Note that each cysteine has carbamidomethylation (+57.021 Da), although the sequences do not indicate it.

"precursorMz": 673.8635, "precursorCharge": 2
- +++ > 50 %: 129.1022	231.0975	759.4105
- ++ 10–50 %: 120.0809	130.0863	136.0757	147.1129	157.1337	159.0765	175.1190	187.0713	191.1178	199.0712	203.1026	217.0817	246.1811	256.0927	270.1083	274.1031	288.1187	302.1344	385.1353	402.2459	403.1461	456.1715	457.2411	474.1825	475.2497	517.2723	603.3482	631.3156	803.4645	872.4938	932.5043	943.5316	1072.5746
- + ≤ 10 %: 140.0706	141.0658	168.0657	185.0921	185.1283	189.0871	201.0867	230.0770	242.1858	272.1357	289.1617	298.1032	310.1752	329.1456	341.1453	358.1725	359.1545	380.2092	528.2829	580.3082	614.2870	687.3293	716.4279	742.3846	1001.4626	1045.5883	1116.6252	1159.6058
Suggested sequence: TEAIESIKNDVK [99%]
Elemental formula: C57H99N15O22
Monoisotopic mass: 1345.7089 Da
Precursor mass error: +2.6 ppm
Cleavages seen: 9 of 11
Peak labels: 129.10: y1-H2O+, 231.10: b2+, 302.13: b3+, 203.10: a2+, 147.11: y1+, 246.18: y2+, 130.09: y1-NH3+, 932.50: y8+, 803.46: y7+, 475.25: y4+, 603.35: y5+, 457.24: y4-H2O+, 358.17: int(KND), 1116.63: y10+, 329.15: int(NDV), 1045.59: y9+, 716.43: y6+

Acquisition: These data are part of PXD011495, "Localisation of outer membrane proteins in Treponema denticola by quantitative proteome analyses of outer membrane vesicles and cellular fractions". The sample analysed here came from Treponema denticola ATCC 35405. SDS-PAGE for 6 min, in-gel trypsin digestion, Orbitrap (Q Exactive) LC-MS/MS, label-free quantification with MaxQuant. Experimental condition: strain: ATCC 35405. Enzyme: trypsin. The mass spectrometer was Q Exactive.